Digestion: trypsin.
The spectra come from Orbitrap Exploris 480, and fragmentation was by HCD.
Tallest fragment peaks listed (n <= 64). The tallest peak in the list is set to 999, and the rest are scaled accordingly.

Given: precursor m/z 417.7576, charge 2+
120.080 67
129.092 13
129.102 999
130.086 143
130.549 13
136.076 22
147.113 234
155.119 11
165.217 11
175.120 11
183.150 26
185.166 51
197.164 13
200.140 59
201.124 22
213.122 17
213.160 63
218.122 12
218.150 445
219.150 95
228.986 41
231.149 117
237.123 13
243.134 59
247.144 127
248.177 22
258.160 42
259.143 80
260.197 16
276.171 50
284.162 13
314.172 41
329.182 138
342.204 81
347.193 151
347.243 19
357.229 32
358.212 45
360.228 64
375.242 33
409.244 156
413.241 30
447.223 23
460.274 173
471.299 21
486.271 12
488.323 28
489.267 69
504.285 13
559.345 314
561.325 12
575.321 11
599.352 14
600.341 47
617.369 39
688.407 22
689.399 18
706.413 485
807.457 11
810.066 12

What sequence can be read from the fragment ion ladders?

Precursor neutral mass is 833.501 Da (m/z 417.7576, charge state 2+).

From the C-terminus, the y series, with water plus one proton (19.018) as its origin:
y1 147.113: +128.095 = K
y2 218.150: +71.037 = A
y3 347.193: +129.043 = E
y4 460.274: +113.081 = L/I
y5 559.345: +99.071 = V
y6 706.413: +147.068 = F
Whole peptide (MH+) minus the last y ion: 128.09 = K

Beginning at a proton (1.007), read the b ions from the N-terminus:
b2 276.171: +275.164 = a mass that would fit F + K
b3 375.242: +99.071 = V
b4 488.323: +113.081 = L/I
b5 617.369: +129.046 = E
b6 688.407: +71.038 = A
How far from the last b ion to MH+ minus water? 128.09 = K

The sequence assigned to this spectrum is KFVIEAK, and its computed mass is 833.501 Da. The ladders do not distinguish L from I.

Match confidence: 99%
Assigned peaks: 129.102 -> y1-H2O; 706.413 -> y6; 218.150 -> y2; 559.345 -> y5; 147.113 -> y1; 460.274 -> y4; 409.244 -> precursor-NH3²⁺; 347.193 -> y3; 130.086 -> y1-NH3; 329.182 -> y3-H2O; 247.144 -> internal FV; 219.150 -> internal FV-CO; 342.204 -> internal VIE; 259.143 -> b2-NH3; 120.080 -> Imm-F; 360.228 -> internal FVI; 213.160 -> internal VI; 243.134 -> internal IE; 200.140 -> y2-H2O; 185.166 -> internal VI-CO; 276.171 -> b2; 600.341 -> b5-NH3; 358.212 -> b3-NH3; 258.160 -> b2-H2O; 314.172 -> internal IEA; 617.369 -> b5; 375.242 -> b3; 357.229 -> b3-H2O; 413.241 -> internal VIEA; 488.323 -> b4; 248.177 -> a2; 201.124 -> y2-NH3; 688.407 -> b6; 471.299 -> b4-NH3; 347.243 -> a3; 599.352 -> b5-H2O